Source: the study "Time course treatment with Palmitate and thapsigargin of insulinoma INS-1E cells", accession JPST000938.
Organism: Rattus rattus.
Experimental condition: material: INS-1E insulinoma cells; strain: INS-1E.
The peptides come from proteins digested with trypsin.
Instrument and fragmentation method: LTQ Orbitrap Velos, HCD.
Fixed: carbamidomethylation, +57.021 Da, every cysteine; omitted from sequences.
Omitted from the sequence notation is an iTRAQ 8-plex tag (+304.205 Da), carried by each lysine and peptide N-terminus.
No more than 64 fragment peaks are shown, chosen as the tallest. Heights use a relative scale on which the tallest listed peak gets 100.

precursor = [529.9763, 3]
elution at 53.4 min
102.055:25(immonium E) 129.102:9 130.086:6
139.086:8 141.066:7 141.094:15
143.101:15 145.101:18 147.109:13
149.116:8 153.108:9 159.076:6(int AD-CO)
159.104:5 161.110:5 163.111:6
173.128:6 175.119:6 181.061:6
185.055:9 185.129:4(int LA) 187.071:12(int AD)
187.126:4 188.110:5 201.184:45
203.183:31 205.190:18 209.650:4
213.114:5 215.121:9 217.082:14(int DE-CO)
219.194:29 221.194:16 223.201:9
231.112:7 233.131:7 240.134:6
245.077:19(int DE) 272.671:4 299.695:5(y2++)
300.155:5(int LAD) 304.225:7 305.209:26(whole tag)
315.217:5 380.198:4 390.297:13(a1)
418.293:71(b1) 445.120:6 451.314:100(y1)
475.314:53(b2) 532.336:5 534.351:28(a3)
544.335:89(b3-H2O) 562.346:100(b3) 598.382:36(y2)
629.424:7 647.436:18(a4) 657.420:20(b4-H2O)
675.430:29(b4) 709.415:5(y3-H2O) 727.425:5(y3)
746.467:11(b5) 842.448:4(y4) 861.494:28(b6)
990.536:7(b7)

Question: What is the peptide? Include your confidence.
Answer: LGSLADEFK
Confidence in the match: 99%

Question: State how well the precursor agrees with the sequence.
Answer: Theoretical m/z 529.9783; mass error -3.7 ppm.

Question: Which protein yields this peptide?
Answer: X-ray repair cross-complementing protein 6 (G22p1, Q8VIB1, Rattus norvegicus), residues 516 to 524 (shared; other genes: 1).